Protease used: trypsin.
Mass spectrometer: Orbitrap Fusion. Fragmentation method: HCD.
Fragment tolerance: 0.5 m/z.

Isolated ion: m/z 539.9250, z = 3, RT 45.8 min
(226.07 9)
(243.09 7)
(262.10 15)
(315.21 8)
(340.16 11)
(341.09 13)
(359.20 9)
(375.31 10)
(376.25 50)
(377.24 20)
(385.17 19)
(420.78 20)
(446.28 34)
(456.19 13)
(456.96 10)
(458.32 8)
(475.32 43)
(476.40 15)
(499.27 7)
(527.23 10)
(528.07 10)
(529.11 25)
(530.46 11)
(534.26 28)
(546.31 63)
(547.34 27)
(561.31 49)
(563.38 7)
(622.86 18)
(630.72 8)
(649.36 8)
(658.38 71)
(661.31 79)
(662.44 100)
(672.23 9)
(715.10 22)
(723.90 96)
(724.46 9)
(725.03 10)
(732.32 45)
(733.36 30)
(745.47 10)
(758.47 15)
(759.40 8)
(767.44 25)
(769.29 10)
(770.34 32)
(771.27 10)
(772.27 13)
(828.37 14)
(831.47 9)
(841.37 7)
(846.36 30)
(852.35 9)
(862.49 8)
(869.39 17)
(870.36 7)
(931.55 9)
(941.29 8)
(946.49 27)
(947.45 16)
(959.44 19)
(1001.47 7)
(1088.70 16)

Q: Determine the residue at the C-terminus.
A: R, that is, arginine.

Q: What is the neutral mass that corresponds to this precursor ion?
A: Applying (m/z − 1.00728) × 3 yields 1616.753 Da.

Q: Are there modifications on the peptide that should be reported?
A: Negative.

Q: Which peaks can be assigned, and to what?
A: {"y6": 661.31, "y5": 546.31, "y3": 376.25, "y7": 732.32, "y4": 475.32, "b6-NH3": 770.34, "precursor-H2O+++": 534.26, "y5 13C": 547.34, "y9": 946.49, "y9 13C": 947.45, "y4 13C": 476.40, "y2": 262.10, "b3-NH3": 341.09, "b3-H2O": 340.16, "y13++": 745.47, "b4-NH3": 527.23, "b6-H2O": 769.29, "b6-NH3 13C": 771.27, "b2-NH3": 226.07, "y3-NH3 or y10+++": 359.20, "y8": 831.47, "b5": 672.23, "y4-NH3": 458.32, "y11++": 630.72, "b10-H2O++": 563.38, "b2": 243.09}

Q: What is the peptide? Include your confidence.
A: QNDWKDVADAVNSR
Match confidence: 99%
Other candidates: nothing close

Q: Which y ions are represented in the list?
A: y2, y3, y4, y5, y6, y7, y8, y9, y11 and y13.

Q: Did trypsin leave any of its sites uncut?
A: Yes; the enzyme missed 1, after K5.

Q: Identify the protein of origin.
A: Trihelix transcription factor ENAP2 (ENAP2, Q9FFG0), residues 50 to 63; number of other genes with the same peptide: 3.

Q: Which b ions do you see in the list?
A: b2 and b5.